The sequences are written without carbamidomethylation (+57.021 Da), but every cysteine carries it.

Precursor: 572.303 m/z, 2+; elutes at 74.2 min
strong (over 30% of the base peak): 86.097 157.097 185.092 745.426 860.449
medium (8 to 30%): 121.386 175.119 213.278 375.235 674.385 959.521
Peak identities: y1 +R at 175.119, y3 +IS at 375.235, y6 +LAD at 674.385, y7 +A at 745.426, y8 +D at 860.449, y9 +V at 959.521, b2 +SP at 185.092, a2 at 157.097, L/I immonium at 86.097
Proposed sequence: SPVDALADISR [0.99]
Molecular formula: C48H82N14O18
Theoretical neutral mass: 1142.5932 Da
Matched intensity: 90%
Bonds covered: 6 of 10
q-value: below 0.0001
Stretches of unproven order: S1-P2, L6-D8, I9-S10

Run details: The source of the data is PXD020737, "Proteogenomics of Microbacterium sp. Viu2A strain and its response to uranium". Sample species: Microbacterium sp. The sample: strain: Viu2A. Protease: trypsin. Mass spectrometer: Q Exactive HF.